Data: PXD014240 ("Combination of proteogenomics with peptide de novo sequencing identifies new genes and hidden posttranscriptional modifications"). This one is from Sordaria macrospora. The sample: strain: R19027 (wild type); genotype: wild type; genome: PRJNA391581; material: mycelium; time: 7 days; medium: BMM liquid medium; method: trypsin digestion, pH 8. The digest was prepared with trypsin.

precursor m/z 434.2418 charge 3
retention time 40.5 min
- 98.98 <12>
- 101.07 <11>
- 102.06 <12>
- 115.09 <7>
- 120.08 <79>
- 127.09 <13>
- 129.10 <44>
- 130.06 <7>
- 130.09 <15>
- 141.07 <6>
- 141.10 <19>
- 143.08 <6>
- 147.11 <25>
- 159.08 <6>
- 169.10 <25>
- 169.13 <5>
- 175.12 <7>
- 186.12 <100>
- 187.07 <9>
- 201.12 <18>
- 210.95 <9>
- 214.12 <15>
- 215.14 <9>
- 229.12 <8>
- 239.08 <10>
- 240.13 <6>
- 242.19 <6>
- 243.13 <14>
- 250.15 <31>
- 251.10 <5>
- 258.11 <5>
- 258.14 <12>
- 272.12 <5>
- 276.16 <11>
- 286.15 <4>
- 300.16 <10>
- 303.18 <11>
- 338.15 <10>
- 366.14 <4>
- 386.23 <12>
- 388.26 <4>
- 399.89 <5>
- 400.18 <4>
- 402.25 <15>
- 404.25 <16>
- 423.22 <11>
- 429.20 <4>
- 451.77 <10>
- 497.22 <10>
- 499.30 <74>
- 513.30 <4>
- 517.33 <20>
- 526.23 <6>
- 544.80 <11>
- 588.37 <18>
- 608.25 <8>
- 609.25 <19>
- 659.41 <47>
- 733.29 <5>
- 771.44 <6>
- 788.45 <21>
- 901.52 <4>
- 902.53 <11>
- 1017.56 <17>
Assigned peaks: 147.11 [y1 +K], 276.16 [y2 +E], 404.25 [y3 +K], 517.33 [y4 +L], 588.37 [y5 +A], 659.41 [y6 +A], 788.45 [y7 +E], 214.12 [b2 +NV], 400.18 [b4 +AD], 129.10 [y1-18], 130.09 [y1-17], 258.14 [y2-18], 186.12 [a2], 272.12 [int. EAA], 300.16 [int. ADL], 429.20 [int. ADLE], 102.06 [imm(E)]
Assignment: NVADLEAALKEK (confident)
Mods: none; Formula: C56H97N15O20; Error: +0.1 ppm; Protein: Structural maintenance of chromosomes protein (SMACR_00874, A0A8S9A6S5); Protein positions: 339-350; Species: Sordaria macrospora; Precursor neutral mass: 1299.704 Da; Order not fixed by the main ion series: N1-V2, A3-D4